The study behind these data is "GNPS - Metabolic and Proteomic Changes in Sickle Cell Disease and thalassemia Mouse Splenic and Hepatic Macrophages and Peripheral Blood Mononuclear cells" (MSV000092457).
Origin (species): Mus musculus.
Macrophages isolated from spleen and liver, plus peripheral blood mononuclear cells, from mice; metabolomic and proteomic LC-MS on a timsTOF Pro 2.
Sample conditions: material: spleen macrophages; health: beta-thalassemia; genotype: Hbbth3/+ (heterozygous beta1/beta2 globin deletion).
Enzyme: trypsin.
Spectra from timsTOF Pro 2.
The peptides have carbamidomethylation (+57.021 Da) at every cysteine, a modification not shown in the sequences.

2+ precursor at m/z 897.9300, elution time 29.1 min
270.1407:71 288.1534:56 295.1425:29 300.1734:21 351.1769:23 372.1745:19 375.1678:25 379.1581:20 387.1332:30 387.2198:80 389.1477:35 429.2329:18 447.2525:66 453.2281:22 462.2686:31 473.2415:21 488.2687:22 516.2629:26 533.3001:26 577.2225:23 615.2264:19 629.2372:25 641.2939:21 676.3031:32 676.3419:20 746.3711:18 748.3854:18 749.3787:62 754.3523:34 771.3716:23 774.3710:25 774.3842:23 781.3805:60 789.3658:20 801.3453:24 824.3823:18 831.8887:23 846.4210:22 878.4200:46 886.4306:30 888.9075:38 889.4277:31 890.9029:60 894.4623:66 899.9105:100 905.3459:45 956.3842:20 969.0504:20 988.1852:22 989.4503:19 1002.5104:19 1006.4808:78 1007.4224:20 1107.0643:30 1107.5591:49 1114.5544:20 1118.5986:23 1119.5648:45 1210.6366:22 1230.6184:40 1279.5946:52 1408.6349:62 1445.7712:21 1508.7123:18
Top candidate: STVVECLQETDASLSR
ID confidence: confident, 99%
Other possibilities: none
Modified residues: only the fixed ones | Calculated mass: 1793.8465 Da | Explained intensity: 42% | Protein match: AP-1 complex subunit gamma-like 2 (Ap1g2, O88512) | Residues: 349-364
Peak labels:
y4	462.2686
y5	533.3001
y7	749.3787
y8	878.4200
y9	1006.4808
y10	1119.5648
y11	1279.5946
y12	1408.6349
y13^2	754.3523
b3	288.1534
b4	387.2198
b5	516.2629
b6	676.3031
b7	789.3658
y9-NH3	989.4503
b3-H2O	270.1407
b7-H2O	771.3716
a5	488.2687
precursor-H2O^2	888.9075
precursor-NH3^2	889.4277
internal VEC	389.1477
internal TVVE	429.2329